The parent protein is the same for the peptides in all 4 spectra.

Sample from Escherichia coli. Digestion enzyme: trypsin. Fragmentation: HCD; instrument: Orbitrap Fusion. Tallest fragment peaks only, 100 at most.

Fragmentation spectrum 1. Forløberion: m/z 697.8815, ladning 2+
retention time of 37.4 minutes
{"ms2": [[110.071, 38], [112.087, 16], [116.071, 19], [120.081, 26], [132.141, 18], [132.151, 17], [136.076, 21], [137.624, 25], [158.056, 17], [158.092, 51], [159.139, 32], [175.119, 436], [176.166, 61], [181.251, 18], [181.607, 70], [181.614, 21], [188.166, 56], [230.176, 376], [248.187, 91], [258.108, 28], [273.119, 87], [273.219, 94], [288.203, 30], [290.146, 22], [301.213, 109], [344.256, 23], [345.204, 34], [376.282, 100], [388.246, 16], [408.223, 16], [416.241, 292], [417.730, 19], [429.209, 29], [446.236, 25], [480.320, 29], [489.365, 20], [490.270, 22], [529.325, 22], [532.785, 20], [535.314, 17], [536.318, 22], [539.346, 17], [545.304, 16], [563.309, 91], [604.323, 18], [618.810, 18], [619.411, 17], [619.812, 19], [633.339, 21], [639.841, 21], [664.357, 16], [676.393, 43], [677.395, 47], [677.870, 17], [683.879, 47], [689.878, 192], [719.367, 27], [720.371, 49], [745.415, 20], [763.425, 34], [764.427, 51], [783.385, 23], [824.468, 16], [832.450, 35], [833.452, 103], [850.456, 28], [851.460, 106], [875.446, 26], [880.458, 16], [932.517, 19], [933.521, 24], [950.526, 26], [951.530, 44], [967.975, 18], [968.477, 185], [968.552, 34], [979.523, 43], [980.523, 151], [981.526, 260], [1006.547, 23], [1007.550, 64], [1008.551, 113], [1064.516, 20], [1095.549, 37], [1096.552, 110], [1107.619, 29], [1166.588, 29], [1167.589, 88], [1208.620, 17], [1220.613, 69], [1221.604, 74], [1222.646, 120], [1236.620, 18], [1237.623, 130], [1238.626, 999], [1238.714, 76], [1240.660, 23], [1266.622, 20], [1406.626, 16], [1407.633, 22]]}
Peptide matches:
1) (tmt)-ADFLSSVGVDR (prob. 99%)
Peak annotations: 112.087 Imm-R-NH3; 120.081 Imm-F; 158.092 y1-NH3; 175.119 y1; 273.119 y2-NH3; 290.146 y2; 388.246 a2; 408.223 y8-NH3++; 416.241 b2; 429.209 y4-NH3; 446.236 y4; 490.270 y9++; 535.314 a3; 545.304 y5; 563.309 b3; 676.393 b4; 719.367 y7; 745.415 b5-H2O; 763.425 b5; 832.450 y8; 850.456 b6; 979.523 y9; 1006.547 b8; 1220.613 b10

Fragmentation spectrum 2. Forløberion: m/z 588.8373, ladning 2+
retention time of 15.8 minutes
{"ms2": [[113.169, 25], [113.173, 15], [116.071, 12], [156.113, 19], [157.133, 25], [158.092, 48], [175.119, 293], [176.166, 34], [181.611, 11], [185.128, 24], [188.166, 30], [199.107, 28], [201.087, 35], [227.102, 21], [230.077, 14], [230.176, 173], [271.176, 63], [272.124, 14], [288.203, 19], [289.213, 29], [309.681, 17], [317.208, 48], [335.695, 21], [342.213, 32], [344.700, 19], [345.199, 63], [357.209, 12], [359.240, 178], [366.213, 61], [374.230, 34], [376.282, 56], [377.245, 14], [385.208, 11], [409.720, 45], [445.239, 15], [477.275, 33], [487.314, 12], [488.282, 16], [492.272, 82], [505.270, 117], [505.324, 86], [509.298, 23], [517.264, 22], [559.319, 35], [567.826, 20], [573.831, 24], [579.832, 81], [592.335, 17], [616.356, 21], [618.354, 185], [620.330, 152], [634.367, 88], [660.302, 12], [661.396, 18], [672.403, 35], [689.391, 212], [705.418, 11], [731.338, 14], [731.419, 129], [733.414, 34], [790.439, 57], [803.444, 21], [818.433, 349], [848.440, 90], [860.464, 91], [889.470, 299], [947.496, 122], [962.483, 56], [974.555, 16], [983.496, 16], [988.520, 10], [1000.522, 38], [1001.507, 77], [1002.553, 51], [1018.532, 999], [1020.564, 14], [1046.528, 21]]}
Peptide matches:
1) (tmt)-SGMLAEAIR (prob. 99%)
Peak annotations: 157.133 LA-CO internal; 158.092 y1-NH3; 175.119 y1; 185.128 LA internal; 201.087 AE internal; 271.176 y2-NH3; 272.124 AEA internal; 288.203 y2; 317.208 b1; 342.213 y3-NH3; 359.240 y3; 374.230 b2; 385.208 LAEA internal; 477.275 a3; 488.282 y4; 505.270 b3; 559.319 y5; 579.832 parent-H2O++; 618.354 b4; 661.396 a5; 672.403 y6; 689.391 b5; 790.439 a6; 803.444 y7; 818.433 b6; 860.464 y8; 889.470 b7; 974.555 a8; 1002.553 b8

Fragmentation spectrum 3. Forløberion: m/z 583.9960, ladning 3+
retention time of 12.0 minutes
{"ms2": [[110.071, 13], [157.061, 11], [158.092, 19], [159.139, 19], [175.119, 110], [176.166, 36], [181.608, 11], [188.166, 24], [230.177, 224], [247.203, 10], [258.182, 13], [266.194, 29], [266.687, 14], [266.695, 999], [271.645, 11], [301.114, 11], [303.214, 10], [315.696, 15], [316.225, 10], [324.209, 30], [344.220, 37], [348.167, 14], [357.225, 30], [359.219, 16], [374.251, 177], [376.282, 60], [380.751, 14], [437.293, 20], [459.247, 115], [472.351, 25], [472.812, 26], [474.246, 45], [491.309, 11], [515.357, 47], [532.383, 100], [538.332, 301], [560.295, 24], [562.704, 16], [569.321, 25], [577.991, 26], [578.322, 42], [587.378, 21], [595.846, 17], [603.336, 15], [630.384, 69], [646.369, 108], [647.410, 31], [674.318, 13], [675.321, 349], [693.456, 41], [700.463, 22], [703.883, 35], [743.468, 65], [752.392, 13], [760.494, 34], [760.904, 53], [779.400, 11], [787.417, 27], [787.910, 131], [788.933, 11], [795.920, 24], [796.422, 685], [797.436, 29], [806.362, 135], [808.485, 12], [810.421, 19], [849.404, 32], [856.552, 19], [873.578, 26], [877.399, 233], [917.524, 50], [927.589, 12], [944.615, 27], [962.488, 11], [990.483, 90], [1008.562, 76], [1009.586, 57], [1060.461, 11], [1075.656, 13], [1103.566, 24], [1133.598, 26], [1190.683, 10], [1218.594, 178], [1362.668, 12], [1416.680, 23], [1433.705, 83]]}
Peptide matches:
1) (tmt)-NDTDMAIIDK(tmt)R (prob. 99%)
Peak annotations: 158.092 y1-NH3; 175.119 y1; 258.182 y2-NH3++; 266.695 y2++; 315.696 y3-NH3++; 316.225 a1; 324.209 y3++; 344.220 b1; 380.751 y4++; 437.293 y5++; 459.247 b2; 472.812 y6++; 515.357 y2-NH3; 532.383 y2; 538.332 y7++; 560.295 b3; 577.991 parent-H2O+++; 578.322 parent-NH3+++; 595.846 y8++; 630.384 y3-NH3; 646.369 y9++; 647.410 y3; 675.321 b4; 703.883 y10++; 743.468 y4-NH3; 760.494 y4; 806.362 b5; 849.404 a6; 856.552 y5-NH3; 873.578 y5; 877.399 b6; 927.589 y6-NH3; 944.615 y6; 962.488 a7; 990.483 b7; 1075.656 y7; 1103.566 b8; 1190.683 y8; 1218.594 b9

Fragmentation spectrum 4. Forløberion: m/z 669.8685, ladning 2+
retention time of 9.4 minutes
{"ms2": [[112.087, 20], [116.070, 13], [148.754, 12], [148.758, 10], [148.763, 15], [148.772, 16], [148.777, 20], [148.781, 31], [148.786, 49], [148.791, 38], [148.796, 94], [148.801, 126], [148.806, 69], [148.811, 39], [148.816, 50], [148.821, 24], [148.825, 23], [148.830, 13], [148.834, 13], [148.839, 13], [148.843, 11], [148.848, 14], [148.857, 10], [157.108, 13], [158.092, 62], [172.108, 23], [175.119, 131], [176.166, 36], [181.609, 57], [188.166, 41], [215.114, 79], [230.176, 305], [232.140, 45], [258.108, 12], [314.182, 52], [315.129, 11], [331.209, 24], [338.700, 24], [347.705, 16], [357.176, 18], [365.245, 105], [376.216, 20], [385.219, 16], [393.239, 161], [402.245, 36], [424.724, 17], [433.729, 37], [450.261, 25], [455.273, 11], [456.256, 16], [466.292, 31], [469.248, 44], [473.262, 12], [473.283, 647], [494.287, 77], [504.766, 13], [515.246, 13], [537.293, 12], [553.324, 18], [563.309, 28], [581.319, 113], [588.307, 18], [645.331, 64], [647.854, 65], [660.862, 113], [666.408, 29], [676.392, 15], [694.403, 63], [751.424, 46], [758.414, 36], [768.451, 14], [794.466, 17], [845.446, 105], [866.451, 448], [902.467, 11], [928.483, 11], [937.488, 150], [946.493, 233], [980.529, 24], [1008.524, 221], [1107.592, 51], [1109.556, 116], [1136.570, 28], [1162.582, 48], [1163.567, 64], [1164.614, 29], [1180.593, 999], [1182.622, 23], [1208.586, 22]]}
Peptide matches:
1) (tmt)-YTSLGDAAVGR (prob. 99%)
Peak annotations: 112.087 Imm-R-NH3; 157.108 y1-H2O; 158.092 y1-NH3; 175.119 y1; 215.114 y2-NH3; 232.140 y2; 258.108 DAA internal; 314.182 y3-NH3; 315.129 GDAA internal; 331.209 y3; 357.176 LGDA internal; 365.245 a1; 385.219 y4-NH3; 393.239 b1; 402.245 y4; 456.256 y5-NH3; 466.292 a2; 473.283 y5; 494.287 b2; 553.324 a3; 563.309 b3-H2O; 581.319 b3; 588.307 y6; 645.331 y7; 660.862 parent-H2O++; 666.408 a4; 676.392 b4-H2O; 694.403 b4; 751.424 b5; 758.414 y8; 845.446 y9; 866.451 b6; 928.483 y10-H2O; 937.488 b7; 946.493 y10; 980.529 a8; 1008.524 b8; 1107.592 b9; 1164.614 b10

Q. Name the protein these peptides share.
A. Ribose-phosphate pyrophosphokinase (prs, P0A719).

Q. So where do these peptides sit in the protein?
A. YTSLGDAAVGR (24-34), ADFLSSVGVDR (114-124), NDTDMAIIDKR (185-195), SGMLAEAIR (293-301).

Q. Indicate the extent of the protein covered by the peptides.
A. Of the 315 residues in the protein, the peptides cover 42, or 13%.